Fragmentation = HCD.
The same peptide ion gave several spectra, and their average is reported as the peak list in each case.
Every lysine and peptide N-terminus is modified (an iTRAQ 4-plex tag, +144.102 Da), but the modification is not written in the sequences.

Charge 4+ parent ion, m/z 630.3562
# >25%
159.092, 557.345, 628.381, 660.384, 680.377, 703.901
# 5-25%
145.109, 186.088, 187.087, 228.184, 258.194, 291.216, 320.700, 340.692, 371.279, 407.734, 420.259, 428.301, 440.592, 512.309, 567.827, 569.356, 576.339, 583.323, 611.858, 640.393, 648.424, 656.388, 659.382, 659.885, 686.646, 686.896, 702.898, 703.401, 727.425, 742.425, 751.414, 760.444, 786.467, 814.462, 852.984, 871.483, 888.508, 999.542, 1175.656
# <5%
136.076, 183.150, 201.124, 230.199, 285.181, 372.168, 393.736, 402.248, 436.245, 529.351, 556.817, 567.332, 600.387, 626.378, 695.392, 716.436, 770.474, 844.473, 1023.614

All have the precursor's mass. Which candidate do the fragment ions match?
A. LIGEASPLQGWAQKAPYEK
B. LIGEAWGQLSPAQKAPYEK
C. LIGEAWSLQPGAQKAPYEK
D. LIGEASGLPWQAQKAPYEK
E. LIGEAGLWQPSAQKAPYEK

It is B, LIGEAWGQLSPAQKAPYEK.

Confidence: high
Labelled peaks:
136.08: Imm-Y
145.11: intact tag
159.09: Imm-W
186.09: int GQ
201.12: int LS
230.20: a(1)
258.19: b(1)
291.22: y(1)
340.69: y(4)²⁺
371.28: b(2)
372.17: int WGQ
402.25: y(2)-H2O
420.26: y(2)
428.30: b(3)
440.59: y(9)³⁺
512.31: y(6)²⁺
529.35: a(4)
557.35: b(4)
567.33: y(7)-H2O²⁺
567.83: y(7)-NH3²⁺
569.36: int PAQK
576.34: y(7)²⁺
583.32: y(3)
600.39: a(5)
611.86: y(8)²⁺
628.38: b(5)
640.39: int PAQKA
660.38: y(9)²⁺
680.38: y(4)
695.39: y(10)-NH3²⁺
703.90: y(10)²⁺
751.41: y(5)
760.44: y(11)²⁺
786.47: a(6)
814.46: b(6)
844.47: y(13)-NH3²⁺
852.98: y(13)²⁺
871.48: b(7)
999.54: b(8)
1023.61: y(6)